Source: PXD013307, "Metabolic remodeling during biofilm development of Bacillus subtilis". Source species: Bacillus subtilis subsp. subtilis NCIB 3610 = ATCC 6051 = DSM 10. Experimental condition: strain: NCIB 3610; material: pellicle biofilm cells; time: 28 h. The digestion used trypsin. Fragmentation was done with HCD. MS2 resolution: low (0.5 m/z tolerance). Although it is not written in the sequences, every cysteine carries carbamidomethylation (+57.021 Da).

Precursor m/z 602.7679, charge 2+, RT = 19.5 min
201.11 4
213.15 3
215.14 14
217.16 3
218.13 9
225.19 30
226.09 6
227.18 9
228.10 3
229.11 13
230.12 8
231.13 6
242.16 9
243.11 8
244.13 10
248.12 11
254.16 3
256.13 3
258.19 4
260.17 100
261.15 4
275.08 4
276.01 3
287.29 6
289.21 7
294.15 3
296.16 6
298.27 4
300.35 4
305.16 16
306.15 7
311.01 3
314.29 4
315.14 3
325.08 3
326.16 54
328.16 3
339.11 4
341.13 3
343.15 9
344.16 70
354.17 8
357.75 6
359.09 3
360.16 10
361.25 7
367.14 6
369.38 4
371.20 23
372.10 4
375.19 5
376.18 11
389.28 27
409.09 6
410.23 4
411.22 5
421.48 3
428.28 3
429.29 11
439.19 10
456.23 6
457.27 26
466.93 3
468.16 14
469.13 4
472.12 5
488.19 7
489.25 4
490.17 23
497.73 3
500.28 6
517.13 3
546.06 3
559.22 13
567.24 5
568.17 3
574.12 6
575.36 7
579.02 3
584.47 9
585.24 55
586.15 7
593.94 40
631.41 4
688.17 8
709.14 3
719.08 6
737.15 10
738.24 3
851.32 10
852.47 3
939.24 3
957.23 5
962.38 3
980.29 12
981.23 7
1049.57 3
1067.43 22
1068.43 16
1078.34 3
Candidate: HSEYGYYGTK 99%
Modified residues: none
Share of listed intensity explained: 28%
Bond coverage: 8 of 9
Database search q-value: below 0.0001
Protein: Tyrosine-protein kinase YwqD (ywqD, P96716)
Organism: Bacillus subtilis
Order not fixed by the main ion series: T9-K10
Labelled peaks:
- y2 +TK, 248.12
- y3 +G, 305.16
- y4 +Y, 468.16
- y5 +Y, 631.41
- y7 +YG, 851.32
- y8 +E, 980.29
- y9 +S, 1067.43
- b2 +HS, 225.19
- b3 +E, 354.17
- b4 +Y, 517.13
- b5 +G, 574.12
- b6 +Y, 737.15
- b8 +YG, 957.23
- y8-H2O, 962.38
- b8-H2O, 939.24
- a3, 326.16
- precursor-H2O++, 593.94
- y4 13C, 469.13
- b6 13C, 738.24
- y7 13C, 852.47
- y8 13C, 981.23
- y9 13C, 1068.43